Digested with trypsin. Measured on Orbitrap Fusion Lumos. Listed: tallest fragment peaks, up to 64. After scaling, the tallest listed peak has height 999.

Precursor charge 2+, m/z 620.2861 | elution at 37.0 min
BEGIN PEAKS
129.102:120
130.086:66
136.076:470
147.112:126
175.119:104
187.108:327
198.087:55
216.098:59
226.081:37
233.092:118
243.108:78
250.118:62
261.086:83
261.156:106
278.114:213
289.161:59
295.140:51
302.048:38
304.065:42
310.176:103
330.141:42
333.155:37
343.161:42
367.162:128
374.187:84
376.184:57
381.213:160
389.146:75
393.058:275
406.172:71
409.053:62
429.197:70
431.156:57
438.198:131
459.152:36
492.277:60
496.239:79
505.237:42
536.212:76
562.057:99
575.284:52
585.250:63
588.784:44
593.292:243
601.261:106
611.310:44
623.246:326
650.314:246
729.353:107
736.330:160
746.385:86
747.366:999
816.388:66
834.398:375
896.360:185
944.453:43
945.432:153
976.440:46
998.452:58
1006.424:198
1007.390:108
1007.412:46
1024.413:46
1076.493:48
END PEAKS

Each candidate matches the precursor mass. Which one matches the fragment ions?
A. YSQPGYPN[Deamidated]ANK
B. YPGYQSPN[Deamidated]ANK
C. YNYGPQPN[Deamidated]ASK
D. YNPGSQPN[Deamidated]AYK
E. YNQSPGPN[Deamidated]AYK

Pick E, YNQSPGPN[Deamidated]AYK.

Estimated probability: 99%
Interpreted peaks: y1-H2O (129.102), y1-NH3 (130.086), Y immonium (136.076), y1 (147.112), int. QS-H2O (198.087), int. QS (216.098), int. NQ (243.108), a2 (250.118), b2-NH3 (261.086), b2 (278.114), y2 (310.176), int. NQS (330.141), int. PGPN[Deamidated] (367.162), y7(2+) (374.187), y3 (381.213), b3-NH3 (389.146), b3 (406.172), int. PGPN[Deamidated]A (438.198), y4 (496.239), y5 (593.292), int. PGPN[Deamidated]AY (601.261), y6 (650.314), y7 (747.366), y8-H2O (816.388), y8 (834.398), y9-H2O (944.453), y9-NH3 (945.432), y10 (1076.493)